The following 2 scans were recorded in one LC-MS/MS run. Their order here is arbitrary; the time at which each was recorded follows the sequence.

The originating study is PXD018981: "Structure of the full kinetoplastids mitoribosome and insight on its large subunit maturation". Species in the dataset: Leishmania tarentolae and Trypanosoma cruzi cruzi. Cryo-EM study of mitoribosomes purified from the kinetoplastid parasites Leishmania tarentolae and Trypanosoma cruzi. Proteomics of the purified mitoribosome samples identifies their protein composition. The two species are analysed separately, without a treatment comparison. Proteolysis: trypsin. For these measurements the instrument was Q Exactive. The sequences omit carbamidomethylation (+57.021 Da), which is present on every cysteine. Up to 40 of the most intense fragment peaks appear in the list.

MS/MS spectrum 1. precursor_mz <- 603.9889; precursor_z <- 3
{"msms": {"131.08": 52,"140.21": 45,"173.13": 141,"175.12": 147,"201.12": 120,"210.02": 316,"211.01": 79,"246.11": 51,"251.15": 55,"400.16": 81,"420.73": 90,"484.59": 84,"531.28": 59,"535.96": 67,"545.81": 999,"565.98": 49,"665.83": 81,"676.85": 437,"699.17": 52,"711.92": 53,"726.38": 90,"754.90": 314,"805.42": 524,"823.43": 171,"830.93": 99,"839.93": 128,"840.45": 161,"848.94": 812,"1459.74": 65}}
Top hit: ISTGVFDHLPFQHRR [99%]
Annotation:
mz,ion
545.81,y8^2+
848.94,y14^2+
805.42,y13^2+
676.85,y10^2+
754.90,y12^2+
823.43,y6-NH3
840.45,y6
175.12,y1
173.13,a2
839.93,y14-H2O^2+
201.12,b2
726.38,y11^2+
420.73,y6^2+
400.16,int. FDH
251.15,int. HL
246.11,int. STG
Elution time: 100.0 minutes

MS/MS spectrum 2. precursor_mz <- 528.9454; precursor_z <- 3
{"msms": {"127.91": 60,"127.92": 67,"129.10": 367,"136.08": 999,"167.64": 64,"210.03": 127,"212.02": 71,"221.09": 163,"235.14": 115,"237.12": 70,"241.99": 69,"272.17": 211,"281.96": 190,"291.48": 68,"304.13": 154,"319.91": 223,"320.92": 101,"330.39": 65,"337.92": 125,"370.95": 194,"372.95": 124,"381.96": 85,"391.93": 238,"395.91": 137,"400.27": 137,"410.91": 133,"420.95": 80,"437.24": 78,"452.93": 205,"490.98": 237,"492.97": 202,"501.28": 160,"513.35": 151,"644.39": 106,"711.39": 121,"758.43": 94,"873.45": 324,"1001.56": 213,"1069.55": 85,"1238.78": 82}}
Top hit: YGTYVKN[Deamidated]NMLKPR [95%]
Annotation:
mz,ion
136.08,imm Y
873.45,y7
1001.56,y8
272.17,y2
221.09,b2
501.28,y8^2+
304.13,b3-H2O
513.35,y4
400.27,y3
711.39,y12^2+
644.39,y5
758.43,y6
437.24,y7^2+
Elution time: 64.7 minutes